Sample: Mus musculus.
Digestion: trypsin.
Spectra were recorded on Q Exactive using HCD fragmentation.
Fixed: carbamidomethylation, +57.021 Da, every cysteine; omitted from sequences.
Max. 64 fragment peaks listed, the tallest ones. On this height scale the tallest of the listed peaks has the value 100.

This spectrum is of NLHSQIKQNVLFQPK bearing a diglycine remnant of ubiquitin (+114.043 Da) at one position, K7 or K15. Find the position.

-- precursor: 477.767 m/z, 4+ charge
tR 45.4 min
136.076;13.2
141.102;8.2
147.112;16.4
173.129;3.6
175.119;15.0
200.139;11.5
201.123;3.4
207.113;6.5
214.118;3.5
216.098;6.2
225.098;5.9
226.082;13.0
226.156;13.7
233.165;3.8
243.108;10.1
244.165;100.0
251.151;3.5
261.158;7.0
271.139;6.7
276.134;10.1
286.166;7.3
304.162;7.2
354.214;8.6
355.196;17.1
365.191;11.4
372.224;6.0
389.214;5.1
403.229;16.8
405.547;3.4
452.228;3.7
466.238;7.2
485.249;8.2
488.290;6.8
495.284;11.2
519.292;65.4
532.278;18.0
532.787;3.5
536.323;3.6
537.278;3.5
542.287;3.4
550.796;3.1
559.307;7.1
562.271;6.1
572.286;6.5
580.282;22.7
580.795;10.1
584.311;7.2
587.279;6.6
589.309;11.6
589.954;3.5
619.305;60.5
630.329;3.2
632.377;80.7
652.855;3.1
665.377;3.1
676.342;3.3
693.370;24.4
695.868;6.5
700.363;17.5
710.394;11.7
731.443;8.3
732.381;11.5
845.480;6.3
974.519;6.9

The assignment to K7 agrees with y2 at 244.165, y4 at 519.292 and y5 at 632.377, while the assignment to K15 does not. Modification site K7, peptide NLHSQIK(+114.04)QNVLFQPK.

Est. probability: 0.99
Peak annotations:
244.17	y2
632.38	y5
519.29	y4
693.37	b6
580.28	b5
532.28	b8++
355.20	b8+++
147.11	y1
226.16	y2-H2O
589.31	b9++
200.14	a2
365.19	b3
580.80	b9-NH3++
276.13	FQ internal
243.11	QN internal
354.21	y3-H2O
731.44	y6
485.25	K(+114.04)QN internal
466.24	LHSQ internal
584.31	K(+114.04)QNV internal
261.16	LF internal
488.29	VLFQ internal
845.48	y7
216.10	SQ internal
562.27	b5-H2O
372.22	y3
225.10	HS internal
233.17	LF-CO internal
452.23	b4
251.15	LH internal
214.12	NV internal
676.34	b6-NH3
630.33	b10-NH3++